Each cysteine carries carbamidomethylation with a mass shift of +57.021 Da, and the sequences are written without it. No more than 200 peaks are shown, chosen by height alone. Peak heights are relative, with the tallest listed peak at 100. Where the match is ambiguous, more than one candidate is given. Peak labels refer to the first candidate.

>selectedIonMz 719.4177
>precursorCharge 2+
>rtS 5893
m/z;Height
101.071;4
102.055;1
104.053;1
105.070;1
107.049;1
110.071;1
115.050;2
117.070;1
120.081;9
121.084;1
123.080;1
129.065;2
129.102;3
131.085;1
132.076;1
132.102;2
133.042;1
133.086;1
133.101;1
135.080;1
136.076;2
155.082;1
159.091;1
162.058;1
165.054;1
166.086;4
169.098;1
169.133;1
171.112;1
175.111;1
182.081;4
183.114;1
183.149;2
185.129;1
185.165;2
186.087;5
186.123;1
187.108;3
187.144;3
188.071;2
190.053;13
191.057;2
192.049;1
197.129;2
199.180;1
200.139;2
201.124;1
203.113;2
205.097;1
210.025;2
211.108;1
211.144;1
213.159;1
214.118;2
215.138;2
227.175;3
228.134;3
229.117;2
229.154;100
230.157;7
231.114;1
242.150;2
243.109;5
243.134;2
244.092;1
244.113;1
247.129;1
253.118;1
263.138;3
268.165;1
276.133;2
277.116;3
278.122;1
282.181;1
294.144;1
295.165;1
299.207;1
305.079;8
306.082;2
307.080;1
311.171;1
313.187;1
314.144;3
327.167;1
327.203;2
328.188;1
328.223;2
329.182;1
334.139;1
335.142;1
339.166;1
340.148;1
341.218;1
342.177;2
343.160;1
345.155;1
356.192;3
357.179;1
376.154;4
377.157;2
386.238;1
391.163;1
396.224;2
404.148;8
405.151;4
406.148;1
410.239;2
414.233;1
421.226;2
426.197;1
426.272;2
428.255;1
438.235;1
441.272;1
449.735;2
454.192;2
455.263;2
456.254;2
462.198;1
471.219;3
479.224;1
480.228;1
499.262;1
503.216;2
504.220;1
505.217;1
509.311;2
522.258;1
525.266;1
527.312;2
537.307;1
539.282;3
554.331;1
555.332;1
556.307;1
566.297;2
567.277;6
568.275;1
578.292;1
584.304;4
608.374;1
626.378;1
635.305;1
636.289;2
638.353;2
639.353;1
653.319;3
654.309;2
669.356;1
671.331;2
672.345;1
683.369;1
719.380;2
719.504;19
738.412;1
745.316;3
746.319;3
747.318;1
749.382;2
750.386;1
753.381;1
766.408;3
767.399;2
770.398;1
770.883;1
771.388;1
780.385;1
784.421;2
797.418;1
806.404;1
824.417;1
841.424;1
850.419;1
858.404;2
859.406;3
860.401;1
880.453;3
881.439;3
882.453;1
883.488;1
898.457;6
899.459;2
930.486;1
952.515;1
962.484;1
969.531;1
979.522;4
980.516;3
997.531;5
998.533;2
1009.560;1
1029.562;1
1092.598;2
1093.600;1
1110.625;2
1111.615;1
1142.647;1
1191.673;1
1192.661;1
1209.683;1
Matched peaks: 132.10 = y1; 229.15 = y2; 328.22 = y3; 228.13 = b2; 357.18 = b3; 471.22 = b4; 584.30 = b5; 671.33 = b6; 784.42 = b7; 898.46 = b9; 997.53 = b10; 1209.68 = b12; 211.14 = y2-H2O; 211.11 = b2-NH3; 339.17 = b3-H2O; 340.15 = b3-NH3; 454.19 = b4-NH3; 566.30 = b5-H2O; 567.28 = b5-NH3; 653.32 = b6-H2O; 654.31 = b6-NH3; 766.41 = b7-H2O; 767.40 = b7-NH3; 824.42 = b8-NH3; 880.45 = b9-H2O; 881.44 = b9-NH3; 979.52 = b10-H2O; 1092.60 = b11-H2O; 1191.67 = b12-H2O; 1192.66 = b12-NH3; 101.07 = a1; 200.14 = a2; 329.18 = a3; 556.31 = a5; 969.53 = a10; 115.05 = internal GG; 169.13 = internal VP-CO; 171.11 = internal IG; 183.11 = internal IS-H2O; 185.17 = internal VL-CO; 197.13 = internal VP; 201.12 = internal IS; 213.16 = internal VL; 214.12 = internal GGV; 229.12 = internal VE; 244.09 = internal EN; 327.20 = internal IGGV; 343.16 = internal VEN; 102.06 = immonium E; 230.16 = y2 iso1; 899.46 = b9 iso1; 998.53 = b10 iso1; 1093.60 = b11-H2O iso1
Ranked matches:
1. QVENISIGGVLVPL [secure]
PTMs: none
Monoisotopic mass: 1436.8239 Da
Mass error: -2.1 ppm
Intensity explained: 44%
Cleavages seen: 11 of 13
Stretches of unproven order: Q1-V2

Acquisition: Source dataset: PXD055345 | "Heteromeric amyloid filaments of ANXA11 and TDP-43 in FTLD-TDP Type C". Sample species: Homo sapiens. Experimental condition: material: prefrontal cortex, sarkosyl-insoluble filament extract; clinical group: FTLD-TDP type C; extract: sarkosyl-insoluble, chymotrypsin digest; fraction: 4. Protease: chymotrypsin. Spectra were acquired by HCD fragmentation; the instrument was Q Exactive Plus.